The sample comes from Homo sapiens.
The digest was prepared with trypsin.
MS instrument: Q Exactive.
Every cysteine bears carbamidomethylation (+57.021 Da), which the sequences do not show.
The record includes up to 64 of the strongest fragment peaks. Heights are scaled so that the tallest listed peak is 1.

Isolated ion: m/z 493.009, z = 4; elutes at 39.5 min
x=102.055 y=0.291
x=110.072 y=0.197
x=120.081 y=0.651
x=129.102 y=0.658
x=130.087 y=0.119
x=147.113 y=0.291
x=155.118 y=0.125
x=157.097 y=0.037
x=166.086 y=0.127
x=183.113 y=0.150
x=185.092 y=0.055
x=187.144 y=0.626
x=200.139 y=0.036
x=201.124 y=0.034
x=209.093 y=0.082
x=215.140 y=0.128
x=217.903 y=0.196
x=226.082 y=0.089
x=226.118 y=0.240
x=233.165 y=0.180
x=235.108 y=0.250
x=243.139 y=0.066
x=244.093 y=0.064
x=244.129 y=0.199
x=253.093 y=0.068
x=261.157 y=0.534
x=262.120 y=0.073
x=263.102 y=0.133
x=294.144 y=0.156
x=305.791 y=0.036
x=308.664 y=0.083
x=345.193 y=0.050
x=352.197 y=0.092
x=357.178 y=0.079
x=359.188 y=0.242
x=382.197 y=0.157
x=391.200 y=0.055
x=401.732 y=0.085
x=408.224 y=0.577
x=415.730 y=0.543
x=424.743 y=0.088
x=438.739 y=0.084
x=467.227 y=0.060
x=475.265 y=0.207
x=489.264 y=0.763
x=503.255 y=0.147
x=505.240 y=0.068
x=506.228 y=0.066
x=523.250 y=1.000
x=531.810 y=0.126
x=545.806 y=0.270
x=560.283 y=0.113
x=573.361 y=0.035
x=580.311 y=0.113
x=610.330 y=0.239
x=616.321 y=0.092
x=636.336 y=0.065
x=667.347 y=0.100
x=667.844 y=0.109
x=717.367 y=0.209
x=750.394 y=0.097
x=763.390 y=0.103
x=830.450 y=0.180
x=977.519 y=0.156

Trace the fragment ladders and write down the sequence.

Neutral mass 1968.007 Da (precursor m/z 493.009, 4+).

The y ladder begins at 19.018 (water plus a proton) and is read from the C-terminus:
y1 147.113: +128.095 = K
y2 261.157: +114.044 = N
y3 408.224: +147.067 = F
y4 523.250: +115.026 = D
y5 636.336: +113.086 = L/I
From the last y ion to the whole peptide (MH+): 1332.68 = a stretch that the mass alone does not identify

b ions read from the N-terminal end; the starting point is a proton (1.007):
b2 215.140: +214.133 = a gap (could be L/I + T, in either order)
b3 352.197: +137.057 = H
b4 467.227: +115.030 = D
b5 580.311: +113.084 = L/I
b6 717.367: +137.056 = H
b7 830.450: +113.083 = L/I
b8 977.519: +147.069 = F

Between the cleavages of b 977.519 and y 636.336, by the precursor mass: 356.17 = a stretch that the mass alone does not identify

So far the sequence reads [gap 214.133]HDLHLF[gap 356.17]LDFNK, with masses in place of the unread parts. Leu and Ile weigh the same, so both are written L.

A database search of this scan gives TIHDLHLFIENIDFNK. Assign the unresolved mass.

The gap of 214.133 is TI, calculated 214.132.
The gap of 356.17 is IEN, calculated 356.170.
The whole peptide comes to 1968.011 Da, against 1968.007 measured.

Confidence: confident, 99%
Peak assignments: 102.055: imm(E), 110.072: imm(H), 120.081: imm(F), 129.102: y(1)-H2O+, 130.087: y(1)-NH3+, 147.113: y(1)+, 187.144: a(2)+, 215.140: b(2)+, 226.082: internal EN-H2O, 235.108: internal DF-CO, 244.093: internal EN, 244.129: y(2)-NH3+, 253.093: internal HD, 261.157: y(2)+, 262.120: internal FN, 263.102: internal DF, 352.197: b(3)+, 357.178: internal IEN, 359.188: b(6)++, 391.200: y(3)-NH3+, 408.224: y(3)+, 415.730: b(7)++, 467.227: b(4)+, 489.264: b(8)++, 505.240: y(4)-H2O+, 506.228: y(4)-NH3+, 523.250: y(4)+, 545.806: b(9)++, 580.311: b(5)+, 610.330: b(10)++, 636.336: y(5)+, 667.347: b(11)++, 667.844: b(11)++ 13C, 717.367: b(6)+, 830.450: b(7)+, 977.519: b(8)+